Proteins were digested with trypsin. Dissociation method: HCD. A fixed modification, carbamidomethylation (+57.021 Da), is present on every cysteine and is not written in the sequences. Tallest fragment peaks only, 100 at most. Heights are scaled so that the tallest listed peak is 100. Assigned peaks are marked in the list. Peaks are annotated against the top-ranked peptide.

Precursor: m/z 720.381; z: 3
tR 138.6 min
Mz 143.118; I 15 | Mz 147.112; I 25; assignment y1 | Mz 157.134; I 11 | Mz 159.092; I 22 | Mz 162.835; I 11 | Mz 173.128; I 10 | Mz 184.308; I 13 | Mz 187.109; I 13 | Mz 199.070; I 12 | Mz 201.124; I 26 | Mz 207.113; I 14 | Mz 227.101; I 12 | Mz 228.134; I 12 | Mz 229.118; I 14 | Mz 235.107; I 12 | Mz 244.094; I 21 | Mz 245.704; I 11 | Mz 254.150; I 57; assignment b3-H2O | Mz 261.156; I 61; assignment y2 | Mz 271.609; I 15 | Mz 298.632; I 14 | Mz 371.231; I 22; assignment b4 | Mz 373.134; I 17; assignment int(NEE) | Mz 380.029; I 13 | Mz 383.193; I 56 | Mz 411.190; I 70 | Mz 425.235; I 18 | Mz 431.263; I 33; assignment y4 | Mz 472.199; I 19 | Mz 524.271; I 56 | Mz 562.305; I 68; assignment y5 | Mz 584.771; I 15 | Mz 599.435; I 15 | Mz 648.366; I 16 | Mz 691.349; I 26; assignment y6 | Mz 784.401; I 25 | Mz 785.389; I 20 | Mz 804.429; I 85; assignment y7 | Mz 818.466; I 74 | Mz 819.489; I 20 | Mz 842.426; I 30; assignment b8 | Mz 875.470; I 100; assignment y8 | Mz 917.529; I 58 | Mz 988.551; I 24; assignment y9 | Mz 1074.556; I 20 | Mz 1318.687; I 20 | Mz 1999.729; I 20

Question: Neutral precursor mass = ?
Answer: With 1.00728 as the proton mass, (m/z − 1.00728) × 3 = 2158.121 Da.

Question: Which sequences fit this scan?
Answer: ASIVNEEVLSELALEMGLNK (confidence 99%)